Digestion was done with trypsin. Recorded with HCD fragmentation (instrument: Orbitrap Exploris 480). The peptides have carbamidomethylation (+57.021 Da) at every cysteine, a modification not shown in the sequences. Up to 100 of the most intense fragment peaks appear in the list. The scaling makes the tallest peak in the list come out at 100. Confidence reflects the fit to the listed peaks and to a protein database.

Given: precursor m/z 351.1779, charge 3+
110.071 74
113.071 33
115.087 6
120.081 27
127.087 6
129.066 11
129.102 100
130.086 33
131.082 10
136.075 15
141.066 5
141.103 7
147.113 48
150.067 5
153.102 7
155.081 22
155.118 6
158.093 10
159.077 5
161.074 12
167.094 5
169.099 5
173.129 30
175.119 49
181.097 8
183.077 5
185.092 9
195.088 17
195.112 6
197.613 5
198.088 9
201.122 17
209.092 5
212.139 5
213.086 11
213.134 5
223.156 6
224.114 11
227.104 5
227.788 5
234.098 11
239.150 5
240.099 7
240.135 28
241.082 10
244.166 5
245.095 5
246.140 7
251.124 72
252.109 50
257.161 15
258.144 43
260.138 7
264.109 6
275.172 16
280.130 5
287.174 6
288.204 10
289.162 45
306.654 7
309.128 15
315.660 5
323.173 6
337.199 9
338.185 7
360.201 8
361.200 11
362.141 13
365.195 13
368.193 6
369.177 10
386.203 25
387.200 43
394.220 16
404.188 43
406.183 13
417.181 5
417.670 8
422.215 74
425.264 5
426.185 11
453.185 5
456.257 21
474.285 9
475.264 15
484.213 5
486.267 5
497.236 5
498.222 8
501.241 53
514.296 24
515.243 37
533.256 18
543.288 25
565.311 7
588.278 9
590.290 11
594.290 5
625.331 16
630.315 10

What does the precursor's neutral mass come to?
Mass (neutral) 1050.512 Da, computed as (m/z − 1.00728) × 3.

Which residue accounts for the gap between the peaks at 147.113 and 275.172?
The separation is 128.059, consistent with glutamine (Q) at residue mass 128.059.

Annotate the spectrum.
{"147.113": "y1", "275.172": "y2", "533.256": "y4", "630.315": "y5", "315.660": "y5^2+", "252.109": "b3", "365.195": "b4", "422.215": "b5", "260.138": "b6^2+", "129.102": "y1-H2O", "130.086": "y1-NH3", "257.161": "y2-H2O", "258.144": "y2-NH3", "386.203": "y3-H2O", "515.243": "y4-H2O", "306.654": "y5-H2O^2+", "234.098": "b3-H2O", "224.114": "a3", "337.199": "a4", "394.220": "a5", "110.071": "imm(H)"}

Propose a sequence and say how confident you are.
GGHIGPEEQK
Probability: 99%

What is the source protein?
Ras and Rab interactor 1 (Rin1, Q921Q7), residues 745 to 754.

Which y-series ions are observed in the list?
y1, y2, y4 and y5.

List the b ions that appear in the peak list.
b3, b4, b5 and b6.